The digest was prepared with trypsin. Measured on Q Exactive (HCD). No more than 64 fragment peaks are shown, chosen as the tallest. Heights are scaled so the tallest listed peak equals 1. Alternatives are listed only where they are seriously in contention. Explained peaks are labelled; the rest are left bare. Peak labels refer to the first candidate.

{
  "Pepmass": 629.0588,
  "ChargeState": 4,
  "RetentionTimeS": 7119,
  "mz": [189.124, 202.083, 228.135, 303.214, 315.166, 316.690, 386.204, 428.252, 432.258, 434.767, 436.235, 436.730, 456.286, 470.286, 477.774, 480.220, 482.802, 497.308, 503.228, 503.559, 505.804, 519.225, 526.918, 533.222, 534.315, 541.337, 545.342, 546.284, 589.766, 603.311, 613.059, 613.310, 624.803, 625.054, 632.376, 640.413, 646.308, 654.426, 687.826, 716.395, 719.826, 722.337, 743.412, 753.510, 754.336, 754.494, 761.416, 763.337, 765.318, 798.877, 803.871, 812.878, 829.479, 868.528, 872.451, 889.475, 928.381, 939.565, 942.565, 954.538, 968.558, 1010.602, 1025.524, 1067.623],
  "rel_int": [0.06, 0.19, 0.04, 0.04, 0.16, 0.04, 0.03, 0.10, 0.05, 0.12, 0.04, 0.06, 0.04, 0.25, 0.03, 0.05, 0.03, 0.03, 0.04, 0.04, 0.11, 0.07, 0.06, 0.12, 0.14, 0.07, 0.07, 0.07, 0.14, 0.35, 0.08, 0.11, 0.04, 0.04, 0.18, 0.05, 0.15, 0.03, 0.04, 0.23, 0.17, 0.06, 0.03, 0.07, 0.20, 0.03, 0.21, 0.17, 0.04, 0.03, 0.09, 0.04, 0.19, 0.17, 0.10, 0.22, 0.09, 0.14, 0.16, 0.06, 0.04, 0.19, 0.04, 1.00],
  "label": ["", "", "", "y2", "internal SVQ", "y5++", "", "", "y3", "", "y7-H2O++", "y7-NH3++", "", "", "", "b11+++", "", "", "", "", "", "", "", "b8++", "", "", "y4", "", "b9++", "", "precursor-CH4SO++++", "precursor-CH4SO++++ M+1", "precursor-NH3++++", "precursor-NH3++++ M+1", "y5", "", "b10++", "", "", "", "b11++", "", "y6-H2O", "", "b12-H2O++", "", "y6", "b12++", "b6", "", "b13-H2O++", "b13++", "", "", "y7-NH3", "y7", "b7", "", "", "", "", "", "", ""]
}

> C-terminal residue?
Lysine, K.

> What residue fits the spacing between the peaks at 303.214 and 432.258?
Taking the difference yields 129.044, in agreement with glutamate (E), residue mass 129.043.

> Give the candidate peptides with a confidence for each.
1) YERDSNYHLLM[Oxidation]SVQESLERK (confidence 99%)

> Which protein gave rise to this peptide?
Glutamate dehydrogenase 1, mitochondrial (Glud1, P26443), residues 458 to 477.

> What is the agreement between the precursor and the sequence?
The mass error is +1.8 ppm, as the calculated m/z is 629.0577.

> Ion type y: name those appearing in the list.
y2, y3, y4, y5, y6 and y7.